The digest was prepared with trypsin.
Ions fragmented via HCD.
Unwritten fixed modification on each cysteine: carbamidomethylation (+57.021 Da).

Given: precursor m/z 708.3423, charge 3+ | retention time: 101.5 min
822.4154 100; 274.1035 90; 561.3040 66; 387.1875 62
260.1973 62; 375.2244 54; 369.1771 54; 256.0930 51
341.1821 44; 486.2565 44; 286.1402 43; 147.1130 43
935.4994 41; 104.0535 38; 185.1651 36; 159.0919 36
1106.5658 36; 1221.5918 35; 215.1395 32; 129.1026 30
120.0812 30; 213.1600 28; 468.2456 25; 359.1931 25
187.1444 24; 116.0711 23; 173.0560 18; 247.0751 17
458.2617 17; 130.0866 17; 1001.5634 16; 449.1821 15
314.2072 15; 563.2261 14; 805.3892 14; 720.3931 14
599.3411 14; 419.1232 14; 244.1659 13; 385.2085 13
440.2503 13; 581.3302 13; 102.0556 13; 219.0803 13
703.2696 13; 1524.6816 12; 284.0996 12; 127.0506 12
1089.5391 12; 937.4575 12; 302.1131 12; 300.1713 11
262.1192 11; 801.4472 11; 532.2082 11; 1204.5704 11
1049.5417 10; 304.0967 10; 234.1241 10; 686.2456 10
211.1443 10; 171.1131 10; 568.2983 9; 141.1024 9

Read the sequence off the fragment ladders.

The precursor sits at m/z 708.3423 with charge 3+, so the neutral mass is 2122.005 Da.

Reading the y ions from the C-terminus, with water plus a proton (19.018) as the start:
y1 147.1130: +128.0952 = K
y2 260.1973: +113.0843 = L/I
y3 375.2244: +115.0271 = D
y4 561.3040: +186.0796 = W
y6 822.4154: +261.1114 = a gap that may be F + N (this step gives no order)
y7 935.4994: +113.0840 = L/I
y8 1049.5417: +114.0423 = N
y9 1106.5658: +57.0241 = G
y10 1221.5918: +115.0260 = D
y? 1524.6816: +303.0898 = a gap, not read here
From the final y ion to the whole peptide (MH+): 598.33 = a gap, not read here

b series, reading in from the N-terminus, initial value a proton (1.007):
b2 173.0560: +172.0487 = a gap that may be D + G (this step gives no order)
b3 274.1035: +101.0475 = T
b4 387.1875: +113.0840 = L/I
b5 486.2565: +99.0690 = V
b6 599.3411: +113.0846 = L/I

So far the sequence reads [172.0487 Da]TLVL[303.0898 Da]DGNL[261.1114 Da]WDLK, with masses in place of the unread parts. I and L are not distinguished.

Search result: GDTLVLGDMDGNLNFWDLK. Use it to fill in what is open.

GD weighs 172.048, for the gap of 172.0487.
GDM weighs 303.089, for the gap of 303.0898.
NF weighs 261.111, for the gap of 261.1114.
Calculated mass 2122.004 Da; observed 2122.005 Da.

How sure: secure, 99%
Peaks accounted for: 147.1130 (y1), 260.1973 (y2), 375.2244 (y3), 561.3040 (y4), 822.4154 (y6), 935.4994 (y7), 1049.5417 (y8), 1106.5658 (y9), 1221.5918 (y10), 1524.6816 (y13), 173.0560 (b2), 274.1035 (b3), 387.1875 (b4), 486.2565 (b5), 599.3411 (b6), 129.1026 (y1-H2O), 130.0866 (y1-NH3), 805.3892 (y6-NH3), 1089.5391 (y9-NH3), 1204.5704 (y10-NH3), 256.0930 (b3-H2O), 369.1771 (b4-H2O), 581.3302 (b6-H2O), 359.1931 (a4), 458.2617 (a5), 171.1131 (int(LG)), 185.1651 (int(LV-CO)), 187.1444 (int(TL-CO)), 213.1600 (int(LV)), 215.1395 (int(TL)), 219.0803 (int(DM-CO)), 234.1241 (int(NF-CO)), 247.0751 (int(DM)), 262.1192 (int(NF)), 286.1402 (int(LGD)), 302.1131 (int(WD)), 304.0967 (int(GDM)), 314.2072 (int(TLV)), 385.2085 (int(VLGD)), 419.1232 (int(GDMD)), 449.1821 (int(FWD)), 563.2261 (int(NFWD)), 104.0535 (imm. M), 120.0812 (imm. F), 159.0919 (imm. W)